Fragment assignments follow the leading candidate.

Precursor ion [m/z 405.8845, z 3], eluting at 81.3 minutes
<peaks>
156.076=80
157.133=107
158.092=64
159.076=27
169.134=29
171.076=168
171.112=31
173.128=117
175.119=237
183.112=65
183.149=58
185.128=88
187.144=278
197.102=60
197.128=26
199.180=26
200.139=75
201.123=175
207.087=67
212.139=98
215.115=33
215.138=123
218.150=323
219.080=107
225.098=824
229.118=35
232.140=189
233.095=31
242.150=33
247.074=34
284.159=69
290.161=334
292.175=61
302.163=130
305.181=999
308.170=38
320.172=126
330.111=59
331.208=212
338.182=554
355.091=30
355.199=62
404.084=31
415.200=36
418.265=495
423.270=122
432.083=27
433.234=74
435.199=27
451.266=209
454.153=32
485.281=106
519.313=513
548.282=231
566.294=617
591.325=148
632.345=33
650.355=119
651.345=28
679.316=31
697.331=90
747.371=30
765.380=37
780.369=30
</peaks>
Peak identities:
159.076	internal SA
187.144	internal TI-CO
197.102	a2
197.128	internal TI-H2O
200.139	y2-H2O
201.123	y2-NH3
207.087	b2-H2O
215.138	internal TI
218.150	y2
219.080	internal DM-CO
225.098	b2
229.118	internal ID
233.095	internal MT
247.074	internal DM
305.181	y3
320.172	b3-H2O
338.182	b3
418.265	y4
423.270	a4
451.266	b4
519.313	y5
548.282	b5-H2O
566.294	b5
632.345	y6-H2O
650.355	y6
679.316	b6-H2O
697.331	b6
747.371	y7-H2O
765.380	y7
780.369	b7-H2O
ID: HSLIDMTISAK
Reliability: secure
Other contenders: -
Modifications: none | Calculated mass: 1214.6329 Da | Explained intensity: 69% | Backbone bonds with an ion: 8 of 10 | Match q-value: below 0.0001 | Protein match: Imidazoleglycerol-phosphate dehydratase (hisB, Q5LU92) | Protein positions: 46-56 | Protein's organism: Ruegeria pomeroyi

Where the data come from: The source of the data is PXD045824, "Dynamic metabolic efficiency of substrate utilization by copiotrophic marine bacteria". Organisms in this study: Alteromonas macleodii and Ruegeria pomeroyi DSS-3. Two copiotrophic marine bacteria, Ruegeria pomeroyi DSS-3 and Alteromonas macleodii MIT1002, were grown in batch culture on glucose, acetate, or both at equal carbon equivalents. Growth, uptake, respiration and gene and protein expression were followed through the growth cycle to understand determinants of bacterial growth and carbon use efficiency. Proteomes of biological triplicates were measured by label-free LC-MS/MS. Sample conditions: strain: DSS-3; material: cells; medium: acetate. Enzyme used for proteolysis: trypsin. Spectra were acquired on Orbitrap Fusion.